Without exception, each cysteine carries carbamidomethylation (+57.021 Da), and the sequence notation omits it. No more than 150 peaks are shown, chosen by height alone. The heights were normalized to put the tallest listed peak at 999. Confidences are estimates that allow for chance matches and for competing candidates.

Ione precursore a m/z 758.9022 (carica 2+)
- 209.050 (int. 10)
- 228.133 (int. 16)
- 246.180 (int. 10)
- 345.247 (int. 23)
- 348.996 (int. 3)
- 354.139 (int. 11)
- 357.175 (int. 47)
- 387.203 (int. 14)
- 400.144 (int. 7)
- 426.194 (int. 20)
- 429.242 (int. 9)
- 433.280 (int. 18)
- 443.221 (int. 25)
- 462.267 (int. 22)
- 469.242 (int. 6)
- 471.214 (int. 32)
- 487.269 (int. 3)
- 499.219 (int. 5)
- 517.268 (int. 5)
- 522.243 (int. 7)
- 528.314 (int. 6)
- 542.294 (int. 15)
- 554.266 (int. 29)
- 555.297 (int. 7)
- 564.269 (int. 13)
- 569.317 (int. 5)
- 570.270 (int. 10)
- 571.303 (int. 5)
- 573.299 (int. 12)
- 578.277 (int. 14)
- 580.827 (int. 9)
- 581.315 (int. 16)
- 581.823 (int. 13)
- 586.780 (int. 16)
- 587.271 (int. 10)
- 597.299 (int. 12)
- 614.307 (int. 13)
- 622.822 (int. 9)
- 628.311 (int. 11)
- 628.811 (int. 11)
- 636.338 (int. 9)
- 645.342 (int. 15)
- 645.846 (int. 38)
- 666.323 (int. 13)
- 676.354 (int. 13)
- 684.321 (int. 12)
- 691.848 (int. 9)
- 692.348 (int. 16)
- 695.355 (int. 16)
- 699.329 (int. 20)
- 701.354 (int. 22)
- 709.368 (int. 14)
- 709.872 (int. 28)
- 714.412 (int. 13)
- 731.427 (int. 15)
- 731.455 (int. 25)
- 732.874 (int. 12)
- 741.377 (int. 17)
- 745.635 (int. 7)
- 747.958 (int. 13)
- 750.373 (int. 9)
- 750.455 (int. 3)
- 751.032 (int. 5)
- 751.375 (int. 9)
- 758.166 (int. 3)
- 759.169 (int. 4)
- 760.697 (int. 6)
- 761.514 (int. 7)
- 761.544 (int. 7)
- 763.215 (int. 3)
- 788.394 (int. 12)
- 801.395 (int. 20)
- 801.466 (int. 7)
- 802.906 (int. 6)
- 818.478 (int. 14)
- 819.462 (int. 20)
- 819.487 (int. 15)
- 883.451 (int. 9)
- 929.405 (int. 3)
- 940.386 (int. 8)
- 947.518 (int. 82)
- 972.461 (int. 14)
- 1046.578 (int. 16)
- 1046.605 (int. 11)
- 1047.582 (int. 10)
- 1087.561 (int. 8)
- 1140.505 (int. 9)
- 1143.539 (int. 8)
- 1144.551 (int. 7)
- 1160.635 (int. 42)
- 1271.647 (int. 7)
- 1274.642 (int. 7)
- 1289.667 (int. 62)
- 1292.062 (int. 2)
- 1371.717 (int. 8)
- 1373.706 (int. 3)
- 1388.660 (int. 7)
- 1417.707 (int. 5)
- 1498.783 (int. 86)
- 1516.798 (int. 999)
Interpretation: VQENVESGKNSVVK - 99%
Elemental formula: C63H109N19O24; Calculated monoisotopic mass: 1515.7893 Da; Precursor mass error: +0.4 ppm; Share of listed intensity explained: 64%; Backbone bonds with an ion: 9 of 13; From protein: Small ribosomal subunit protein uS19 (rpsS, A5FMZ6); Protein positions: 19-32; Measured neutral mass: 1515.790 Da; Order not shown by the fragments: G8-S11, V13-K14
Marked peaks:
1516.80	parent
947.52	y9
1289.67	y12
357.18	b3
1160.64	y11
471.21	b4
443.22	a4
731.46	y7
345.25	y3
699.33	b6
586.78	b11++
1046.58	y10
228.13	b2
645.34	y12++
578.28	b11-NH3++
709.37	y13++
818.48	y8
714.41	y7-NH3
246.18	y2
1047.58	y10 isotope
429.24	internal KNSV
636.34	y12-H2O++
750.37	parent-NH3++
580.83	y11++
1271.65	y12-H2O
528.31	y5-H2O
1417.71	y13

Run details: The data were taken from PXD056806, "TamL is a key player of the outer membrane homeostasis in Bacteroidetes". Origin (species): Flavobacterium johnsoniae. Sample details: medium: CYE medium. Digestion enzyme: trypsin. Mass spectrometer used: timsTOF Pro.